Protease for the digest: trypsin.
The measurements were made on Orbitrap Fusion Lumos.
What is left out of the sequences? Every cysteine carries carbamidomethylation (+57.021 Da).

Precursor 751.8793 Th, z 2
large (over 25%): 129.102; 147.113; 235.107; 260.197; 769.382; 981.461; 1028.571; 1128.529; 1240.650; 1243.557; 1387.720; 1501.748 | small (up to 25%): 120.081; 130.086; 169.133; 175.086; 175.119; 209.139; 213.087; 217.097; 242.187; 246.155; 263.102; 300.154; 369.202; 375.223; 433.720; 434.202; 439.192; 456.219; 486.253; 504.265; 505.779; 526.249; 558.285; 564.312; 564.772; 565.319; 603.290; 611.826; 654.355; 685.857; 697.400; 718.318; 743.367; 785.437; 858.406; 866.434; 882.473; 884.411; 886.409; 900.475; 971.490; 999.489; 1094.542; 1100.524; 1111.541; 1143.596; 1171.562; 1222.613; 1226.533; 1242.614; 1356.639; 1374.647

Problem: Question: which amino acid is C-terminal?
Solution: K, that is, lysine.

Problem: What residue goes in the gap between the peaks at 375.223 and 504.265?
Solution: The residue matching the gap of 129.042 is glutamate (E), residue mass 129.043.

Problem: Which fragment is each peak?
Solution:
147.113,y1 +K
260.197,y2 +L
375.223,y3 +D
504.265,y4 +E
785.437,y7 +PAI
1028.571,y9 +SR
1143.596,y10 +D
1240.650,y11 +P
1387.720,y12 +F
263.102,b2 +DF
718.318,b6
886.409,b8 +PA
999.489,b9 +I
1128.529,b10 +E
564.772,b10^2
1243.557,b11 +D
1356.639,b12 +L
129.102,y1-H2O
130.086,y1-NH3
242.187,y2-H2O
486.253,y4-H2O
505.779,y9-H2O^2
611.826,y11-H2O^2
1226.533,b11-NH3
235.107,a2
858.406,a8
971.490,a9
743.367,prec-NH3^2
213.087,int PD
456.219,int PDSR
526.249,int PAIED
120.081,imm F

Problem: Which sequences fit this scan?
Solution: DFPDSRPAIEDLK (confidence 0.99)

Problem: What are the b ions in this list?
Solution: b2, b6, b8, b9, b10, b11 and b12.

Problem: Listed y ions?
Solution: y1, y2, y3, y4, y7, y9, y10, y11 and y12.

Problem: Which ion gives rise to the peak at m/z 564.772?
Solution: The ion at m/z 564.772 is b10^2, corresponding to the first 10 residues (DFPDSRPAIE), charge 2+.

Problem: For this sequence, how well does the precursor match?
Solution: +1.8 ppm, based on a calculated m/z of 751.8779.